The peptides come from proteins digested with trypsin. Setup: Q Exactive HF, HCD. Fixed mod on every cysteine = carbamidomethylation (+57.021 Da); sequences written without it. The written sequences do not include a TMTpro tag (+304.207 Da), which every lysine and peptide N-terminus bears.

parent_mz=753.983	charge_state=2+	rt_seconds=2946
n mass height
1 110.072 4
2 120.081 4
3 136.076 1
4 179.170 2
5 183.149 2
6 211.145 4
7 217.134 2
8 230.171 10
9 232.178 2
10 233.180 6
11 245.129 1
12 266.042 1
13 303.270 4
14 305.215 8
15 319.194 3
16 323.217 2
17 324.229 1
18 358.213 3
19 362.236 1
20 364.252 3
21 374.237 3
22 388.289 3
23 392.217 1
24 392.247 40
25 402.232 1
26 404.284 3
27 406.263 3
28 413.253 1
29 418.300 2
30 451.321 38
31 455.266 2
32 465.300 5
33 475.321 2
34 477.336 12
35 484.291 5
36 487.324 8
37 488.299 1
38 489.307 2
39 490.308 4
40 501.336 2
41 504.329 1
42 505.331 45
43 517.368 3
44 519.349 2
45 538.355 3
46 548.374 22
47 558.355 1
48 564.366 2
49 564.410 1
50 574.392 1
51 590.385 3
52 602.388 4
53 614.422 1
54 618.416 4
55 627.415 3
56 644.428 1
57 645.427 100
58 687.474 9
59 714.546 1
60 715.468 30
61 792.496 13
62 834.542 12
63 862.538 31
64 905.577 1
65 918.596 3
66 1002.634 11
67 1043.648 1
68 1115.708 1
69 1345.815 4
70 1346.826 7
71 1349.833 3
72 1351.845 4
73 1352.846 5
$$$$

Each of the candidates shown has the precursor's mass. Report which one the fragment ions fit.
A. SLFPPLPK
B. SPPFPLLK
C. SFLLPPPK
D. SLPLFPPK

D
Series b and y, matched ions: 7 for A, 6 for B, 7 for C and 12 for D.

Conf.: near certain
Marked peaks: y3 645.427, b2 505.331, b1 392.247, y1 451.321, b5 862.538, b4 715.468, y2 548.374, y4 792.496, a5 834.542, a2 477.336, y6 1002.634, a4 687.474, b2-H2O 487.324, intact tag 305.215, internal LP 211.145, b3 602.388, immonium F 120.081, internal PLF 358.213, a1 364.252, y3-H2O 627.415, internal LP-CO 183.149, internal PLFP 455.266, internal FP-CO 217.134, internal FP 245.129, a3 574.392, y7 1115.708, y5 905.577, internal LPL 324.229